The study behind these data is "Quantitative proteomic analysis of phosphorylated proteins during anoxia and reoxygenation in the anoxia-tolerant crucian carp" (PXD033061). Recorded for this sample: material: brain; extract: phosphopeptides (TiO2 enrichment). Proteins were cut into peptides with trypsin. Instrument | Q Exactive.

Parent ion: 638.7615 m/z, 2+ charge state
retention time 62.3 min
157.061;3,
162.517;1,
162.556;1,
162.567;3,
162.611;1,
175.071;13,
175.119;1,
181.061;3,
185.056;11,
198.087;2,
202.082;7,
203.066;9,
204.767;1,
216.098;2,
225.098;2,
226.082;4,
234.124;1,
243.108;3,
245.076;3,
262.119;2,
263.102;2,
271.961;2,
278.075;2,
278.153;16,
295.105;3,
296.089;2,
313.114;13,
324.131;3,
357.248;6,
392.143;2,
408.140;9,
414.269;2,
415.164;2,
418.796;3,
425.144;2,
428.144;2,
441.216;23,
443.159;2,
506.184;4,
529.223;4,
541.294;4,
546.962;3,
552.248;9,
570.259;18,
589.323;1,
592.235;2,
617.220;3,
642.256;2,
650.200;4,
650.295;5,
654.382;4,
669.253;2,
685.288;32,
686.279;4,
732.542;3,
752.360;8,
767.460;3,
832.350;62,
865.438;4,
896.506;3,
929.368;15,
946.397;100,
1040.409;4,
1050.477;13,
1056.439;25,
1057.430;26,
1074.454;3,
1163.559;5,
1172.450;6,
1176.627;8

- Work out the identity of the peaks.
  946.397 = y7 | 832.350 = y6 | 685.288 = y5 | 1057.430 = y8-NH3 | 1056.439 = y8-H2O | 441.216 = y3 | 570.259 = y4 | 278.153 = y2 | 929.368 = y7-NH3 | 313.114 = b3-H2O | 175.071 = a2 | 185.056 = b2-H2O | 203.066 = b2 | 552.248 = y4-H2O | 408.140 = int(DEY) | 529.223 = y8-NH3++ | 1074.454 = y8 | 245.076 = int(DE) | 243.108 = int(QN) | 592.235 = b5 | 198.087 = int(SQ-H2O) | 216.098 = int(SQ) | 262.119 = int(NF) | 392.143 = int(FDE) | 428.144 = b4-NH3 | 263.102 = int(FD) | 234.124 = int(NF-CO)

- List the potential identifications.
  DSQNFDEYMK (confident)

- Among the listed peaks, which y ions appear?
  y2, y3, y4, y5, y6, y7 and y8.

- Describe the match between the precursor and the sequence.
  The calculated value is m/z 638.7612, and the resulting error is +0.5 ppm.

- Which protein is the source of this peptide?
  Fatty acid binding protein 7, brain, a (fabp7a, A0A6P6NXE5, Carassius auratus), residues 13 to 22; number of other genes with the same peptide: 1.

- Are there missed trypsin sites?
  Missed sites: 0.